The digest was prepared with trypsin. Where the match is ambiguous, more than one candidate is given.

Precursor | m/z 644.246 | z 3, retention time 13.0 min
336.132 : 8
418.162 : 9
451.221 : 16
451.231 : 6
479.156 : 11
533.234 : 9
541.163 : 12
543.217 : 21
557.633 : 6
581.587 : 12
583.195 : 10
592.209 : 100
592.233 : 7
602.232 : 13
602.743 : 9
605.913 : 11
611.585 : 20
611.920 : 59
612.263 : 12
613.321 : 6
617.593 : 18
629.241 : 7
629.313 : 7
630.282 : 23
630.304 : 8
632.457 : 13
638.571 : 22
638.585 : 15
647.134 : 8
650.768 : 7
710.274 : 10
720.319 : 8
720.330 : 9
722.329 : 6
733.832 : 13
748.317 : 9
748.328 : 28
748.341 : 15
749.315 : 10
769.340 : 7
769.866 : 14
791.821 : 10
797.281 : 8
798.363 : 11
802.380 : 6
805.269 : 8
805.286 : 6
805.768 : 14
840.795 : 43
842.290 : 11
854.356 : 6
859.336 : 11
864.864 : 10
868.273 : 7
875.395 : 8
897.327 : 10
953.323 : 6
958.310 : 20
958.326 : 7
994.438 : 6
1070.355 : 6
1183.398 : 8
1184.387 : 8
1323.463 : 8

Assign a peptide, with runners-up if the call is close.
1. HIAEC[Carbamidomethyl]HPEC[Carbamidomethyl]S[Phospho]PNEDR (0.99)

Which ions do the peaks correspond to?
533.234	y4+
630.282	y5+
797.281	y6+
479.156	y7++
1183.398	y9+
592.209	y9++
805.269	y12++
840.795	y13++
897.327	y14++
451.231	b4+
748.317	b6+
612.263	y5-H2O+
859.336	y7-H3PO4+
543.217	y9-H3PO4++
583.195	y9-H2O++
602.232	b10-H3PO4++
650.768	b11-H3PO4++
720.319	a6+
611.585	p-H3PO4+++
638.571	p-NH3+++
805.768	y12++ iso1

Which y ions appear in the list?
y4, y5, y6, y7, y9, y12, y13 and y14.

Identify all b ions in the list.
b4 and b6.

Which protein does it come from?
Zinc finger protein 521 (ZNF521, Q96K83), residues 264 to 278.